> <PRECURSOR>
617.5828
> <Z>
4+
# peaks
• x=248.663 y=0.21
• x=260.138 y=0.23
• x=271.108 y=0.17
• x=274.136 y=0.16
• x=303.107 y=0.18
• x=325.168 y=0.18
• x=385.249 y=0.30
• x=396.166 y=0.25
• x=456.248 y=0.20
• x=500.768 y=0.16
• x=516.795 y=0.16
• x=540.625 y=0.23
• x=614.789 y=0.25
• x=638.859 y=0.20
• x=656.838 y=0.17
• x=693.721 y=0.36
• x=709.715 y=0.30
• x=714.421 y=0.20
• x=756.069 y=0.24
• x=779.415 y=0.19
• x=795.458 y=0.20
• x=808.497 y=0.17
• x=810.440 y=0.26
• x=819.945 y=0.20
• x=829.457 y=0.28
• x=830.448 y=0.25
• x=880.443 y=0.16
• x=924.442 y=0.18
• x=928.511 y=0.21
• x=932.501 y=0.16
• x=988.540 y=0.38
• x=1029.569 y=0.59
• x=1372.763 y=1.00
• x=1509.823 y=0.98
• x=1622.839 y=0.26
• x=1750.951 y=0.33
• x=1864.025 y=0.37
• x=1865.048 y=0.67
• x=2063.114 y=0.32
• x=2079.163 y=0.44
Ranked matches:
#1 WTTSQLLQHPFVTVDSNKPIR (prob. 0.99)
Mods: none
Precursor error: +0.1 ppm
Share of listed intensity explained: 54%
Cleavages seen: 11 of 20
Observed mass: 2466.302 Da
Order not shown by the fragments: W1-T3, S4-Q5, P10-V12, S16-K18, P19-R21
Ion assignments:
385.249 → y3
714.421 → y6
829.457 → y7
928.511 → y8
1029.569 → y9
1372.763 → y12
1509.823 → y13
1750.951 → y15
1864.025 → y16
2079.163 → y18
693.721 → y18 3+
830.448 → b7
819.945 → b14 2+
248.663 → y4-NH3 2+
456.248 → y8-NH3 2+
810.440 → y14-H2O 2+
260.138 → a2

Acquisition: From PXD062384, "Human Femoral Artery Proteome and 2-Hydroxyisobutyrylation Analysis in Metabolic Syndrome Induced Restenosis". Sample organism: Homo sapiens. Proteins were cut into peptides with trypsin. Mass spectrometer: timsTOF Pro. Peaks come from MaxQuant's processed lists, in which most multiply charged fragments are given as 1+.